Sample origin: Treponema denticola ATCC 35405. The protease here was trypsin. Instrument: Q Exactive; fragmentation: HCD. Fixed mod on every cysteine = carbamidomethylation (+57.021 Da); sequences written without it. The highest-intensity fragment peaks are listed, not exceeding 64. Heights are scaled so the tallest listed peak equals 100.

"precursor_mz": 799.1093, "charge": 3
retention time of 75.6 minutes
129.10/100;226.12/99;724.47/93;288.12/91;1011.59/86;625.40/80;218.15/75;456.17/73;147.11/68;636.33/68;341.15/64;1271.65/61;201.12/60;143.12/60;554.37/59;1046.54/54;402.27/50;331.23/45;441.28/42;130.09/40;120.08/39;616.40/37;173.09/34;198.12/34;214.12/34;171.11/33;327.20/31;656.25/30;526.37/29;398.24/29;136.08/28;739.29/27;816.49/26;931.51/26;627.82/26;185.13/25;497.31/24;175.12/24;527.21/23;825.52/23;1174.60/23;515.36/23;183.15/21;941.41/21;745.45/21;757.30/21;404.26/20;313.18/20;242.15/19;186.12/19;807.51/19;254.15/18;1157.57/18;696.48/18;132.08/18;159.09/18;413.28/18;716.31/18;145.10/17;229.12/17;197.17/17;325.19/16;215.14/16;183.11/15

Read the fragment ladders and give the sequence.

Neutral mass 2394.306 Da (precursor m/z 799.1093, 3+).

y series, read from the C-terminus, starting from water plus a proton (19.018):
y1 147.11: +128.09 = K
y2 218.15: +71.04 = A
y3 331.23: +113.08 = L/I
y4 402.27: +71.04 = A
y5 515.36: +113.09 = L/I
y6 616.40: +101.04 = T
y7 745.45: +129.05 = E
y8 816.49: +71.04 = A
y9 931.51: +115.02 = D
y10 1046.54: +115.03 = D
y11 1174.60: +128.06 = Q
y12 1271.65: +97.05 = P
How far from the last y ion to MH+? 1123.66 = a stretch of undetermined residues

b ladder (N-terminus first), start = proton (1.007):
b? 441.28: +440.27 = a stretch of undetermined residues
b? 554.37: +113.09 = L/I
b? 625.40: +71.03 = A
b? 724.47: +99.07 = V
b? 825.52: +101.05 = T
b? 1011.59: +186.07 = a gap that fits W, or A + D, or E + G (order open)

Between the cleavages of b 1011.59 and y 1271.65, by the precursor mass: 113.08 = L/I

Partial sequence: {440.27}LAVT{186.07}LPQDDAETLALAK. Leu and Ile weigh the same, so both are written L.

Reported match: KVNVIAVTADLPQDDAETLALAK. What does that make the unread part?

Gap 440.27 -> KVNV (440.275)
Gap 186.07 -> AD (186.064)
The whole peptide comes to 2394.301 Da, against 2394.306 measured.

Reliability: 99%
Fragment matches: 129.10 y1-H2O+, 130.09 y1-NH3+, 143.12 internal AV-CO, 145.10 internal TA-CO, 147.11 y1+, 171.11 internal AV, 173.09 internal TA, 185.13 internal IA, 186.12 internal VN-CO, 198.12 internal PQ-CO, 201.12 y2-NH3+, 214.12 internal VN, 215.14 internal TL, 218.15 y2+, 226.12 internal PQ, 229.12 internal DL, 288.12 internal TAD, 325.19 b3-NH3+, 327.20 internal NVI, 331.23 y3+, 341.15 internal PQD, 398.24 internal NVIA, 402.27 y4+, 404.26 b8-H2O++, 441.28 b4+, 456.17 internal PQDD, 515.36 y5+, 526.37 a5+, 527.21 internal PQDDA, 554.37 b5+, 616.40 y6+, 625.40 b6+, 627.82 y12-NH3++, 636.33 y12++, 656.25 internal PQDDAE, 696.48 a7+, 724.47 b7+, 745.45 y7+, 807.51 b8-H2O+, 816.49 y8+, 825.52 b8+, 931.51 y9+, 1011.59 b10+, 1046.54 y10+, 1157.57 y11-NH3+, 1174.60 y11+, 1271.65 y12+